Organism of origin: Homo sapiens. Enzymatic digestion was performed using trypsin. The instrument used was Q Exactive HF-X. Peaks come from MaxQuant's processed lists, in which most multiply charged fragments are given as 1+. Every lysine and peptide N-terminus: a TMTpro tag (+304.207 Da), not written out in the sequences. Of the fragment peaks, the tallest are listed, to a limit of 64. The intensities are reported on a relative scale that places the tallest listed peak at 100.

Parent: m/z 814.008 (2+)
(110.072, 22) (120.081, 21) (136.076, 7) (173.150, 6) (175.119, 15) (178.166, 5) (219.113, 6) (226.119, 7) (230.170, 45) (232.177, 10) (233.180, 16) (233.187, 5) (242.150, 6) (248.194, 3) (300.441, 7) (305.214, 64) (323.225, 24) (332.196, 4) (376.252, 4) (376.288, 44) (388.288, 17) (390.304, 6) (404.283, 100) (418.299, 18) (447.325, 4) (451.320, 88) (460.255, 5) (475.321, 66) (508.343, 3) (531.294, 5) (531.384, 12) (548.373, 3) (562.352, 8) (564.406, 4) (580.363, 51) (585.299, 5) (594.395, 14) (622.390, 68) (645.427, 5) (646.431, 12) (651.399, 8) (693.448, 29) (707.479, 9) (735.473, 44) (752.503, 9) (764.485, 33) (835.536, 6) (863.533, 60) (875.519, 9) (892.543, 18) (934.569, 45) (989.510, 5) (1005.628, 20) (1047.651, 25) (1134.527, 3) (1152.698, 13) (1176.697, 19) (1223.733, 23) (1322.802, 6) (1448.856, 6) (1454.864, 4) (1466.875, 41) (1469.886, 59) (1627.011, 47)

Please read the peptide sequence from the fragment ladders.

The neutral mass is 1626.001 Da for the 2+ precursor at m/z 814.008.

The y series goes from the C-terminus, and its starting value is water plus a proton (19.018):
y1 451.320: +432.302 = K(+304.21)
y2 580.363: +129.043 = E
y3 693.448: +113.085 = L/I
y4 764.485: +71.037 = A
y5 892.543: +128.058 = Q
y6 1005.628: +113.085 = L/I
y7 1152.698: +147.070 = F
y8 1223.733: +71.035 = A
Subtracting the last y ion from MH+: 403.28 = V with the terminal +304.21

b series, N-terminal residue first, counted from a proton (1.007):
b1 404.283: +403.276 = V with the terminal +304.21
b2 475.321: +71.038 = A
b3 622.390: +147.069 = F
b4 735.473: +113.083 = L/I
b5 863.533: +128.060 = Q
b6 934.569: +71.036 = A
b7 1047.651: +113.082 = L/I
b8 1176.697: +129.046 = E
Subtracting water and the last b ion from MH+: 432.30 = K(+304.21)

The peptide VAFLQALEK is the match, with a theoretical mass of 1626.000 Da. The mass differences alone cannot distinguish L from I.

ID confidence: 0.99
Ions assigned:
y1	451.32
y2	580.36
y3	693.45
y4	764.49
y5	892.54
y6	1005.63
y7	1152.70
y8	1223.73
b1	404.28
b2	475.32
b3	622.39
b4	735.47
b5	863.53
b6	934.57
b7	1047.65
b8	1176.70
y2-H2O	562.35
y5-NH3	875.52
a1	376.29
a2	447.33
a3	594.40
a4	707.48
a5	835.54
prec	1627.01
AF internal	219.11
LQ internal	242.15
AFL internal	332.20
AFLQ internal	460.26
immonium F	120.08
cleaved tag	305.21